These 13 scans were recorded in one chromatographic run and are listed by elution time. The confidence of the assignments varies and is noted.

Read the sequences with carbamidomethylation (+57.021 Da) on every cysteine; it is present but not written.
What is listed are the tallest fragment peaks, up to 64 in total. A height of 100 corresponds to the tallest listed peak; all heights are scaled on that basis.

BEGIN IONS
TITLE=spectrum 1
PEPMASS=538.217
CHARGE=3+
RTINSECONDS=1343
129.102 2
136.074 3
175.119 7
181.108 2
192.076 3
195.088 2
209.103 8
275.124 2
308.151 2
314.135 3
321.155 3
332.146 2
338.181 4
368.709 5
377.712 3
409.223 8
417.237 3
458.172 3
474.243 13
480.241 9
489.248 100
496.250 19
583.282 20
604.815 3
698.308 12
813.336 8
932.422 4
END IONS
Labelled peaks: y5 at 583.282 | y4 at 496.250 | y6 at 698.308 | y3 at 409.223 | y7 at 813.336 | y1 at 175.119 | y2 at 338.181 | b8(2+) at 458.172 | imm. Y at 136.074 | y2-17 at 321.155 | b6-98(2+) at 308.151 | int(GHH) at 332.146
Potential peptides:
1. IGHHS(ph)TSDDSSAYR (prob. 70%)
2. IGHHST(ph)SDDSSAYR (prob. 20%)
3. IGHHSTS(ph)DDSSAYR (prob. 10%)
Localization is not certain.
Observed mass: 1611.629 Da

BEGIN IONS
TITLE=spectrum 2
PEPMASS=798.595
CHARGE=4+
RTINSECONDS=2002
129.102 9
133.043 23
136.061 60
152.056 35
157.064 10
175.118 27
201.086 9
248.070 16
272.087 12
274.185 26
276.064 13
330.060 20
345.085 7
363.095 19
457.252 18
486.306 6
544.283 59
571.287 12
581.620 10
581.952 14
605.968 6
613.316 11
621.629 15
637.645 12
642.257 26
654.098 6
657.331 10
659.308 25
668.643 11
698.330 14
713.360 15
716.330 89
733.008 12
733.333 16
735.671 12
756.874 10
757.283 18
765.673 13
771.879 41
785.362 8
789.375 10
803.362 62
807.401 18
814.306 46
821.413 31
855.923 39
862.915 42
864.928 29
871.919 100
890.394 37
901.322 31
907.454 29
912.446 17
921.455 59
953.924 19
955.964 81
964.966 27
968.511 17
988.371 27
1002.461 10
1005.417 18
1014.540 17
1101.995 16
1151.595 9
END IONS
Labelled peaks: b15(2+) at 871.919 | y7-98 at 716.330 | b17-18(2+) at 955.964 | y8-98 at 803.362 | b16(2+) at 921.455 | y5-98 at 544.283 | y7 at 814.306 | b15-18(2+) at 862.915 | y9-98 at 890.394 | y1 at 175.118 | y9 at 988.371 | b17(2+) at 964.966 | y2 at 274.185 | y5 at 642.257 | y6-98 at 659.308 | imm. C(cam) at 133.043 | int(SCD) at 363.095 | y10-98 at 1005.417 | y4-98 at 457.252 | b14(2+) at 807.401 | y6 at 757.283 | b16-18(2+) at 912.446 | b9 at 1014.540 | int(SC) at 248.070 | b12(2+) at 713.360 | b15(3+) isotope at 581.952 | int(CD) at 276.064 | b13(2+) at 756.874 | b15(3+) at 581.620 | b10 at 1151.595 | b2 at 201.086 | int(SCD-18) at 345.085
Potential peptides:
1. (ac)-ASPPHQQLLHHHSTEVSCDSSGDSNS(ph)VR (prob. 95%)
Calculated monoisotopic mass: 3190.3524 Da
Matched intensity: 63%
Observed mass: 3190.351 Da
Order not fixed by the main ion series: A1-S2, P3-L9, C18-D19, S24-S26

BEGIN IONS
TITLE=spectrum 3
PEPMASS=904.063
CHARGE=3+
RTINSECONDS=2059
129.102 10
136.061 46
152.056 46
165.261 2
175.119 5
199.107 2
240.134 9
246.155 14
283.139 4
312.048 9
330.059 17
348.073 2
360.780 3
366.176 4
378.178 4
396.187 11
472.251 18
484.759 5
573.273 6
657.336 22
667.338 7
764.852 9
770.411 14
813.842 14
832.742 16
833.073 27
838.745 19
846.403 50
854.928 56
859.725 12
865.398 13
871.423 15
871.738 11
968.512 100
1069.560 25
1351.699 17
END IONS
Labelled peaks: y9 at 968.512 | y10 at 1069.560 | y6 at 657.336 | y4 at 472.251 | y13 at 1351.699 | y2 at 246.155 | y7 at 770.411 | b4-98 at 396.187 | b2 at 240.134 | y13-18(2+) at 667.338 | y9(2+) at 484.759 | y1 at 175.119 | int(PGQ) at 283.139
Potential peptides:
1. (pyro)-QKSS(ph)PVNNHHS(ph)PGQTPTLGQPEAR (prob. 70%)
2. (pyro)-QKS(ph)SPVNNHHS(ph)PGQTPTLGQPEAR (prob. 20%)
Localization is not certain.
Observed mass: 2709.167 Da

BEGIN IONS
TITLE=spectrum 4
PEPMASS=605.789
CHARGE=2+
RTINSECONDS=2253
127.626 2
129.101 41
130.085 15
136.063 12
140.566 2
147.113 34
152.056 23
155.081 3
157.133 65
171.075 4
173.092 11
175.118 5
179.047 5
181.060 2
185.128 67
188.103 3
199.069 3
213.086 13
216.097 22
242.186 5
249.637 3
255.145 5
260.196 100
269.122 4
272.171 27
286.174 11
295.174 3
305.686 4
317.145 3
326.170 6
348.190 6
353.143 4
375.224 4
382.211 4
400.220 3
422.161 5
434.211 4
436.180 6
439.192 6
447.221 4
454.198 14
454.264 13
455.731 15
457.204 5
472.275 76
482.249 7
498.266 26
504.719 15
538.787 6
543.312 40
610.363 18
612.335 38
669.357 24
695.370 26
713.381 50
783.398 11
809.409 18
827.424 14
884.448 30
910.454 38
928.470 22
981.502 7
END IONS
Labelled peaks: y2 at 260.196 | y4 at 472.275 | b2 at 185.128 | a2 at 157.133 | y7-98 at 713.381 | y1-18 at 129.101 | y5 at 543.312 | y6-98 at 612.335 | y1 at 147.113 | y9-98 at 928.470 | int(TN) at 216.097 | y9-18(2+) at 504.719 | y1-17 at 130.085 | y8-98 at 827.424 | y8-18(2+) at 454.198 | int(PD) at 213.086 | y4-18 at 454.264 | b3 at 286.174 | int(AT) at 173.092 | int(PDL) at 326.170 | y2-18 at 242.186 | b4-18 at 382.211 | y3 at 375.224 | int(TN-28) at 188.103 | b4 at 400.220 | int(TNT) at 317.145 | int(AT-18) at 155.081
Potential peptides:
1. LATNTS(ph)APDLK (prob. 90%)
2. LATNT(ph)SAPDLK (prob. 5%)
Localization is not certain.
Calculated monoisotopic mass: 1209.5642 Da
Matched intensity: 65%
Observed mass: 1209.563 Da
Order not fixed by the main ion series: L1-A2, T5-S6

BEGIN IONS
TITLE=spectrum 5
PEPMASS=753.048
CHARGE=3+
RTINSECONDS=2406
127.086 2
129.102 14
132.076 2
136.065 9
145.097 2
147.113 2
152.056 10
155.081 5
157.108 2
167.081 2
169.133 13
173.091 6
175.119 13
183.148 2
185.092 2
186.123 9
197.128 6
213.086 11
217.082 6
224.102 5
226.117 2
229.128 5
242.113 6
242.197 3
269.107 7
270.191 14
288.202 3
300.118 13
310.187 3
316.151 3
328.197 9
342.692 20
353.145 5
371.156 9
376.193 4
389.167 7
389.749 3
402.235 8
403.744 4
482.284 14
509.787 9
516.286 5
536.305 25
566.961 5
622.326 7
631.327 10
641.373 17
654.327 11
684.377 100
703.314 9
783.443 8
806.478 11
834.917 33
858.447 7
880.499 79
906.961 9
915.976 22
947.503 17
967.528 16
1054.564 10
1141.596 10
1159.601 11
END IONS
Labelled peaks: y6 at 684.377 | y8 at 880.499 | y6(2+) at 342.692 | y9 at 967.528 | b2 at 270.191 | y1 at 175.119 | int(PDS) at 300.118 | int(PV-28) at 169.133 | b7-98 at 806.478 | int(PD) at 213.086 | y11 at 1141.596 | y10 at 1054.564 | b9-98(2+) at 509.787 | y7 at 783.443 | int(PV) at 197.128 | y4 at 516.286 | b7-98(2+) at 403.744 | a2 at 242.197 | y2 at 288.202 | int(SP) at 185.092 | b2-17(2+) at 127.086 | y1-18 at 157.108 | int(SP-18) at 167.081
Potential peptides:
1. RLPS(ph)KELPDSSSPVPANNIR (prob. 99%)
Calculated monoisotopic mass: 2256.1264 Da
Matched intensity: 51%
Observed mass: 2256.122 Da
Order not fixed by the main ion series: R1-L2, P3-D9, P15-A16

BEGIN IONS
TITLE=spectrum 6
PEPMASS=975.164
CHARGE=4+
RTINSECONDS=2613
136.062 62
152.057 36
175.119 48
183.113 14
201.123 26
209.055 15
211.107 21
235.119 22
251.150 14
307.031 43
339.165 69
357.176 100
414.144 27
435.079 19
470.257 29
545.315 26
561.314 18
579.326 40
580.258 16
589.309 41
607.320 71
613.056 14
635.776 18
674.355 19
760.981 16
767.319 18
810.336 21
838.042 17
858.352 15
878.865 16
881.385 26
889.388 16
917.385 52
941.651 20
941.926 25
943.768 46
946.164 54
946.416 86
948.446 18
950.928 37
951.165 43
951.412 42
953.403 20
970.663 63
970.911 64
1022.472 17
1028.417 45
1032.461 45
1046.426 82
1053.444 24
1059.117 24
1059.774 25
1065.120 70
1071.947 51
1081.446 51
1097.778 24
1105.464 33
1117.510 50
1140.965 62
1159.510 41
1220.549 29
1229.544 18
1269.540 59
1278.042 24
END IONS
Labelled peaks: b3 at 357.176 | y7 at 1046.426 | b5 at 607.320 | b3-18 at 339.165 | precursor-17(4+) at 970.911 | precursor-18(4+) at 970.663 | y18-18(2+) at 1140.965 | y21-98(2+) at 1269.540 | y6 at 917.385 | y17(2+) at 1081.446 | y1 at 175.119 | y7-18 at 1028.417 | b25(3+) at 951.412 | b5-18 at 589.309 | y8 at 1159.510 | a5 at 579.326 | b4 at 470.257 | a2 at 201.123 | y4 at 545.315 | y27(3+) at 1097.778 | int(HP) at 235.119 | y12(2+) at 810.336 | b2-18 at 211.107 | y5 at 674.355 | y9-18(2+) at 635.776 | b19-98(2+) at 1022.472 | y13(2+) at 878.865 | y8(2+) at 580.258 | int(IH) at 251.150
Potential peptides:
1. EVQIHPDSDQIS(ph)GLHGNSFHSEDEIEY(ph)ENQKR (prob. 50%)
2. EVQIHPDSDQISGLHGNS(ph)FHSEDEIEY(ph)ENQKR (prob. 20%)
3. EVQIHPDS(ph)DQISGLHGNSFHSEDEIEY(ph)ENQKR (prob. 20%)
Localization is not certain.
Observed mass: 3896.627 Da

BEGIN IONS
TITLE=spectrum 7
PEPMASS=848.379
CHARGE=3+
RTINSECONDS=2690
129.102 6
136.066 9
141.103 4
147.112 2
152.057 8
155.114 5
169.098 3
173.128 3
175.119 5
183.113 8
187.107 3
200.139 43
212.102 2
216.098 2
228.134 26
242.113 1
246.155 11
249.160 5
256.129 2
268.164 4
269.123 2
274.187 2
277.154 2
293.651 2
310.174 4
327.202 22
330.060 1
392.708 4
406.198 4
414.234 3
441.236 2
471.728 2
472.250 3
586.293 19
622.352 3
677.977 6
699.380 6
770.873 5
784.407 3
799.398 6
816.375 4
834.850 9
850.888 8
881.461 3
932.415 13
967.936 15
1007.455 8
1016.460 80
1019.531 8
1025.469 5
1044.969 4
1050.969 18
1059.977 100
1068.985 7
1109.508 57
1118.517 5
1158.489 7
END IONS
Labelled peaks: y19-98(2+) at 1059.977 | y18-98(2+) at 1016.460 | y20-98(2+) at 1109.508 | a2 at 200.139 | b2 at 228.134 | b3 at 327.202 | y6 at 586.293 | y17-98(2+) at 967.936 | y16-98(2+) at 932.415 | y2 at 246.155 | y15-98(2+) at 850.888 | y7 at 699.380 | y1 at 175.119 | y14-98(2+) at 770.873 | b3-17 at 310.174 | int(PA-28) at 141.103 | y8-17(2+) at 406.198 | int(IPG) at 268.164 | int(VS) at 187.107 | b4 at 414.234 | int(PA) at 169.098 | int(PGG) at 212.102 | int(SPA) at 256.129 | y6(2+) at 293.651
Potential peptides:
1. NLVSPAYCTQES(ph)REEIPGGEAR (prob. 65%)
2. NLVSPAYCT(ph)QESREEIPGGEAR (prob. 35%)
Localization is not certain.
Observed mass: 2542.115 Da

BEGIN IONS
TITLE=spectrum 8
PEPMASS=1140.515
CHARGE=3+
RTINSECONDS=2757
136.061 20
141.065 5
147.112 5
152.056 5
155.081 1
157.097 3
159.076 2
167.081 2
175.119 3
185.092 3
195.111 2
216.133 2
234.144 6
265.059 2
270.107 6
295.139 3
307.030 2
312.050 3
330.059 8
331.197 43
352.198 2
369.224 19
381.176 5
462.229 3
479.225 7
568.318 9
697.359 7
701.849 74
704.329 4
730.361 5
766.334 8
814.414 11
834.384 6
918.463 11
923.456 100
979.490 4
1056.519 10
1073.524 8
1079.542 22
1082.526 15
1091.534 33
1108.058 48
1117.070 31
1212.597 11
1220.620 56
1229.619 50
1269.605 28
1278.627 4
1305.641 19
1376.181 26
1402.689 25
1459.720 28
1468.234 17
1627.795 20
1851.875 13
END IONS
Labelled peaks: y8 at 923.456 | y13(2+) at 701.849 | y24-98(2+) at 1229.619 | y22-98(2+) at 1117.070 | y24-18(2+) at 1269.605 | y14 at 1459.720 | y13 at 1402.689 | y10 at 1079.542 | y16 at 1627.795 | y12 at 1305.641 | y3 at 369.224 | y16(2+) at 814.414 | y5 at 568.318 | b9-98 at 766.334 | y6 at 697.359 | b3-18 at 270.107 | b2-18 at 141.065 | int(GPPE) at 381.176 | y14(2+) at 730.361 | y24(2+) at 1278.627 | y8(2+) at 462.229 | int(GV) at 157.097 | int(PS) at 185.092 | y1 at 175.119 | b2 at 159.076 | y3-17 at 352.198 | int(PS-18) at 167.081 | int(PS(ph)) at 265.059 | int(PP) at 195.111 | int(PG) at 155.081
Potential peptides:
1. GTEPS(ph)PGGTPQPSRPVS(ph)PAGPPEGVPEEAQPPR (prob. 60%)
2. GTEPS(ph)PGGTPQPS(ph)RPVSPAGPPEGVPEEAQPPR (prob. 15%)
3. GTEPSPGGT(ph)PQPSRPVS(ph)PAGPPEGVPEEAQPPR (prob. 10%)
Localization is not certain.
Observed mass: 3418.523 Da

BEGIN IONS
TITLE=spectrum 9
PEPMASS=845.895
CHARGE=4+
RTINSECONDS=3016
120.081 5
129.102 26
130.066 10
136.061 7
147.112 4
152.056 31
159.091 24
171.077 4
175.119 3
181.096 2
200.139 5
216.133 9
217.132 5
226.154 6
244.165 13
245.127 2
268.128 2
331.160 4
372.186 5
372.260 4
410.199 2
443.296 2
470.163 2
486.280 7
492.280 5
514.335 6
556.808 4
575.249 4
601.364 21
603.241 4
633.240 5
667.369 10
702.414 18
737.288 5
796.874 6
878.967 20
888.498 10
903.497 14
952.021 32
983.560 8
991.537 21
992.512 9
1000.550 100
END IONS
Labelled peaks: y18(2+) at 1000.550 | y17(2+) at 952.021 | y1-18 at 129.102 | imm. W at 159.091 | y18-18(2+) at 991.537 | y6 at 601.364 | y7 at 702.414 | y16(2+) at 903.497 | y2 at 244.165 | y18(3+) at 667.369 | y8 at 888.498 | b2 at 216.133 | y5 at 514.335 | y2-18 at 226.154 | b7-98 at 737.288 | b4-98 at 372.186 | int(AK) at 200.139 | int(TSAA) at 331.160 | y3 at 372.260 | y1 at 147.112 | y4 at 443.296 | b4 at 470.163
Potential peptides:
1. SKSS(ph)PTS(ph)PTSCTPPPRPPVLEEWTSAAKPK (prob. 50%)
2. SKS(ph)SPTS(ph)PTSCTPPPRPPVLEEWTSAAKPK (prob. 15%)
3. SKSS(ph)PT(ph)SPTSCTPPPRPPVLEEWTSAAKPK (prob. 10%)
4. SKSS(ph)PTSPTSCT(ph)PPPRPPVLEEWTSAAKPK (prob. 5%)
Localization is not certain.
Observed mass: 3379.551 Da

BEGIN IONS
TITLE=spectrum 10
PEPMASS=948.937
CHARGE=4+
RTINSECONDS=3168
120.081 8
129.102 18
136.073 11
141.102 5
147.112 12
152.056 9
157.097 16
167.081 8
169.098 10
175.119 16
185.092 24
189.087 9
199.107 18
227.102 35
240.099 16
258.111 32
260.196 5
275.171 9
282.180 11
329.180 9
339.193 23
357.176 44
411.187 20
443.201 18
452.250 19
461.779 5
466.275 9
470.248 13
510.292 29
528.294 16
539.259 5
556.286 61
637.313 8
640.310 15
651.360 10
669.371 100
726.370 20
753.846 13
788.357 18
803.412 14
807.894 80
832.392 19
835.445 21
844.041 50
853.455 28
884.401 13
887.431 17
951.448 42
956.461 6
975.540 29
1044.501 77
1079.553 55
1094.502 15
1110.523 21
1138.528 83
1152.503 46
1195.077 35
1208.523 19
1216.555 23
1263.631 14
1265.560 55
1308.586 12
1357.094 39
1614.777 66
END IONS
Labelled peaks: b6 at 669.371 | y15-98(2+) at 807.894 | y15-98 at 1614.777 | b5 at 556.286 | b10 at 1079.553 | y23(2+) at 1265.560 | y23(3+) at 844.041 | y21(2+) at 1152.503 | int(PE) at 227.102 | y4 at 510.292 | b8 at 853.455 | int(PS) at 185.092 | y23-98(2+) at 1216.555 | b8-18 at 835.445 | y10 at 1110.523 | int(PSPE) at 411.187 | y22-17(2+) at 1208.523 | y1-18 at 129.102 | b4 at 443.201 | int(PE-28) at 199.107 | y14(2+) at 788.357 | a5 at 528.294 | int(VG) at 157.097 | b12 at 1263.631 | y1 at 147.112 | y25-98(2+) at 1308.586 | imm. Y at 136.073 | b6-18 at 651.360 | int(PS-18) at 167.081 | imm. F at 120.081 | y2 at 260.196
Potential peptides:
1. SFAHLLPSPEPSPEGSYVGQHS(ph)QGLGGHYADSYLK (prob. 60%)
2. SFAHLLPSPEPSPEGSY(ph)VGQHSQGLGGHYADSYLK (prob. 25%)
Localization is not certain.
Observed mass: 3791.719 Da

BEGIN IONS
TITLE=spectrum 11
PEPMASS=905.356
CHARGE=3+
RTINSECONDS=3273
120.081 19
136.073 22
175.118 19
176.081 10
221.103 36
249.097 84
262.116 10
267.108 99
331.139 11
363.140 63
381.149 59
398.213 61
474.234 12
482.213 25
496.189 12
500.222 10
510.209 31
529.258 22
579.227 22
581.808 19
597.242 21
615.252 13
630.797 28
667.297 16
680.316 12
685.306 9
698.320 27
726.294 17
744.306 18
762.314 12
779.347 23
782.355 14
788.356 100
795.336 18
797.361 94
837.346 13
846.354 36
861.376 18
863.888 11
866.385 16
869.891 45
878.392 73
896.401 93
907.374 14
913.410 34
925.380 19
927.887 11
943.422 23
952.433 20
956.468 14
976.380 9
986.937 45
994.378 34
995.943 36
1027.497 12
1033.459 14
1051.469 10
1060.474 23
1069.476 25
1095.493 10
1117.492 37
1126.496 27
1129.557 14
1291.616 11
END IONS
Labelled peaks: b2 at 267.108 | b2-18 at 249.097 | b3-18 at 363.140 | y4-98 at 398.213 | b3 at 381.149 | y15-98(2+) at 846.354 | y9-98 at 994.378 | b4-18 at 510.209 | int(PTFQSH) at 698.320 | y5-98 at 529.258 | b5-18 at 597.242 | b7 at 925.380 | imm. F at 120.081 | y1 at 175.118 | b6-18 at 744.306 | b7-18 at 907.374 | b5 at 615.252 | y4 at 496.189 | int(PTFQ) at 474.234 | b6 at 762.314 | y16-98(2+) at 927.887 | int(FQSH) at 500.222
Potential peptides:
1. EHNFSFYPTFQSHPNSS(ph)MPGS(ph)R (prob. 40%)
2. EHNFSFYPTFQSHPNS(ph)SMPGS(ph)R (prob. 30%)
3. EHNFSFYPTFQS(ph)HPNSSMPGS(ph)R (prob. 15%)
Localization is not certain.
Observed mass: 2713.046 Da

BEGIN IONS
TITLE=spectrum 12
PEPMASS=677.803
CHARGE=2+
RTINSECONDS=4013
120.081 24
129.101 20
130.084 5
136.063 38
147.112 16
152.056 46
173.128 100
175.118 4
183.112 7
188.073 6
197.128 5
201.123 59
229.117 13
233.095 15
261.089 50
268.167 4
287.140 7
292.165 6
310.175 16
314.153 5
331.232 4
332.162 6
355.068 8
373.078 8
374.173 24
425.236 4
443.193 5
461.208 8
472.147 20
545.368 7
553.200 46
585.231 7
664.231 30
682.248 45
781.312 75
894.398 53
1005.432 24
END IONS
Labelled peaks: a2 at 173.128 | y5 at 781.312 | b2 at 201.123 | y6 at 894.398 | int(ME) at 261.089 | y3 at 553.200 | y4 at 682.248 | y4-18 at 664.231 | y7-18 at 1005.432 | int(LME) at 374.173 | int(VEY(ph)) at 472.147 | y1-18 at 129.101 | y1 at 147.112 | y2 at 310.175 | int(ME-28) at 233.095 | int(VE) at 229.117 | int(EY(ph)-18) at 355.068 | int(EY(ph)) at 373.078 | b4 at 461.208 | int(LVEY(ph)) at 585.231 | b2-18 at 183.112 | b3 at 332.162 | y2-18 at 292.165 | b3-18 at 314.153 | y1-17 at 130.084 | b4-18 at 443.193
Potential peptides:
1. SLMELVEY(ph)YK (prob. 98%)
Calculated monoisotopic mass: 1353.5928 Da
Matched intensity: 82%
Observed mass: 1353.591 Da
Order not fixed by the main ion series: S1-L2

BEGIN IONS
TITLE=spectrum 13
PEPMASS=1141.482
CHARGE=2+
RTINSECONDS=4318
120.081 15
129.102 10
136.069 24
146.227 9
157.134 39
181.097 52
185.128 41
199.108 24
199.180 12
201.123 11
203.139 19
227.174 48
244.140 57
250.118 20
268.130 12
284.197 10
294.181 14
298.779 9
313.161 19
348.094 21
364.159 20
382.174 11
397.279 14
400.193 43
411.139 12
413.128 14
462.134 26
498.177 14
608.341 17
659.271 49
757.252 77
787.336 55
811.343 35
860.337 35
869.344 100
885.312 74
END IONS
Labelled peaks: b7 at 757.252 | b8 at 885.312 | b2 at 244.140 | b8-98 at 787.336 | b7-98 at 659.271 | b4-98 at 400.193 | y2-18 at 185.128 | y2 at 203.139 | b3-98 at 313.161 | b4 at 498.177 | b3 at 411.139
Potential peptides:
1. RSS(ph)SSGDQSSDSLNS(ph)PTLLAL (prob. 35%)
2. RS(ph)SSSGDQSSDSLNS(ph)PTLLAL (prob. 25%)
3. RSSS(ph)SGDQSSDSLNS(ph)PTLLAL (prob. 10%)
Localization is not certain.
Observed mass: 2280.949 Da

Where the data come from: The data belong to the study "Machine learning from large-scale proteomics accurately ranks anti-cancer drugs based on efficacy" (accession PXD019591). organism=Homo sapiens. The sample: material: cancer cell line. Proteolysis was carried out with trypsin. MS/MS acquired on Q Exactive Plus.